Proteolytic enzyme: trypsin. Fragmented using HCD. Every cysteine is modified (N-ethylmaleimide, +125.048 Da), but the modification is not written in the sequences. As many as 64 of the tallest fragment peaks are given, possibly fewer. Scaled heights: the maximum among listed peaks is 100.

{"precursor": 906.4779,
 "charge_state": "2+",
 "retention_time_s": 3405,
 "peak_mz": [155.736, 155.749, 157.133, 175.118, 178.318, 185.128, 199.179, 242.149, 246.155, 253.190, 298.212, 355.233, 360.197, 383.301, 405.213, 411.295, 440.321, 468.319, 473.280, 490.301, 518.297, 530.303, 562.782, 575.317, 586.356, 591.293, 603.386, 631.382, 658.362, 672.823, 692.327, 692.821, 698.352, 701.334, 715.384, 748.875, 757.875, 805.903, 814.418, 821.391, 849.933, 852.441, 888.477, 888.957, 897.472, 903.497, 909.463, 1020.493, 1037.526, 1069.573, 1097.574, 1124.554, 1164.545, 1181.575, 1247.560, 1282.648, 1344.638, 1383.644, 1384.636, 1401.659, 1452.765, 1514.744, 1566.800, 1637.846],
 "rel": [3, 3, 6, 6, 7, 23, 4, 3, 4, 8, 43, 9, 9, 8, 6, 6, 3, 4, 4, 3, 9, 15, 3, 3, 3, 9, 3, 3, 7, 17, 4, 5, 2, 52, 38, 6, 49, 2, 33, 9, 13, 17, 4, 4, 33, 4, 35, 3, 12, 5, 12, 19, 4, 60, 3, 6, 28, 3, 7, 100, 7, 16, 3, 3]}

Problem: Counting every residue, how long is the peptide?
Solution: It contains 18 residues.

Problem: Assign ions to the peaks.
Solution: y1 +R = 175.118, y2 +A = 246.155, y3 +N = 360.197, y4 +L = 473.280, y5 +G = 530.303, y6 +Q = 658.362, y7 +G = 715.384, y8 +H = 852.441, y9 +G = 909.463, y10 +Q = 1037.526, y11 +S = 1124.554, y11²⁺ = 562.782, y12 +G = 1181.575, y12²⁺ = 591.293, y13 +Y = 1344.638, y13²⁺ = 672.823, y14 +G = 1401.659, y14²⁺ = 701.334, y15 +I = 1514.744, y15²⁺ = 757.875, y16²⁺ +L = 814.418, y17²⁺ +A = 849.933, b2 +LA = 185.128, b3 +L = 298.212, b4 +I = 411.295, b5 +G = 468.319, b6 +Y = 631.382, b9 +GSQ = 903.497, b11 +GH = 1097.574, b13 +GQ = 1282.648, b15 +GL = 1452.765, b16 +N = 1566.800, b17 +A = 1637.846, y7-NH3 = 698.352, y10-NH3 = 1020.493, y12-NH3 = 1164.545, y14-H2O = 1383.644, y14-NH3 = 1384.636, y14-H2O²⁺ = 692.327, y14-NH3²⁺ = 692.821, y15-H2O²⁺ = 748.875, y16-NH3²⁺ = 805.903, a2 = 157.133, a4 = 383.301, a5 = 440.321, a6 = 603.386, a11 = 1069.573, prec-H2O²⁺ = 897.472, int ALIG = 355.233

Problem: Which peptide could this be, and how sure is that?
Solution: LALIGYGSQGHGQGLNAR
Confidence: 99%

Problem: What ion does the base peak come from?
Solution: m/z 1401.659 is labelled y14, which refers to the last 14 residues (GYGSQGHGQGLNAR), charge 1+.

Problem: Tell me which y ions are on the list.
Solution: y1, y2, y3, y4, y5, y6, y7, y8, y9, y10, y11, y12, y13, y14, y15, y16 and y17.